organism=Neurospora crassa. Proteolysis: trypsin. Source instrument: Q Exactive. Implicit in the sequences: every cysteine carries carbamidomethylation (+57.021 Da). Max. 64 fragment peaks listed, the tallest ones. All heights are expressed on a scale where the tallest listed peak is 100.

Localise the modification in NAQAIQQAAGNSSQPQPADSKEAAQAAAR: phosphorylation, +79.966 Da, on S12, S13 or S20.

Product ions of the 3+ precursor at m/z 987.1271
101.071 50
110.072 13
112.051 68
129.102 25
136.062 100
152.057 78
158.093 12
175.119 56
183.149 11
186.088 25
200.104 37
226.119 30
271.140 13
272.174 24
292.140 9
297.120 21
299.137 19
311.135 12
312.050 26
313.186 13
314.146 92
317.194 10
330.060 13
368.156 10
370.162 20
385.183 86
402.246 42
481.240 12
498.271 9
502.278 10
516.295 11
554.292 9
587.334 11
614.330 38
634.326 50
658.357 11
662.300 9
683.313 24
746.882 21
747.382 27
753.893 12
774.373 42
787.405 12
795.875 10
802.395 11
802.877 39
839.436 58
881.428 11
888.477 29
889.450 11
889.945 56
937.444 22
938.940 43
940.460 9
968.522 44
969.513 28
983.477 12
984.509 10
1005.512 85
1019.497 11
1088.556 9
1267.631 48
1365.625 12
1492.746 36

For y_13²⁺ at 683.313, y_15²⁺ at 795.875 and y_13 at 1365.625, S20 gives a match and placement on S13 gives none. Ion evidence (y_13²⁺ at 683.313, y_15²⁺ at 795.875 and y_13 at 1365.625) fits S20, not S12. S20 is the site: NAQAIQQAAGNSSQPQPADS[+79.9663]KEAAQAAAR.

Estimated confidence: 99%
Peak assignments:
- 101.071: imm. Q
- 158.093: a_2
- 175.119: y_1
- 186.088: b_2
- 200.104: internal AAG
- 271.140: internal AQA
- 297.120: b_3-NH3
- 313.186: internal QAI
- 314.146: b_3
- 317.194: y_3
- 368.156: b_4-NH3
- 385.183: b_4
- 481.240: b_5-NH3
- 498.271: b_5
- 516.295: y_5
- 587.334: y_6
- 634.326: y_13-H3PO4²⁺
- 658.357: y_7
- 683.313: y_13²⁺
- 746.882: y_15-H3PO4²⁺
- 747.382: y_15-H3PO4²⁺+i
- 787.405: y_8
- 795.875: y_15²⁺
- 983.477: y_20-H3PO4²⁺
- 984.509: y_10-H3PO4
- 1267.631: y_13-H3PO4
- 1365.625: y_13
- 1492.746: y_15-H3PO4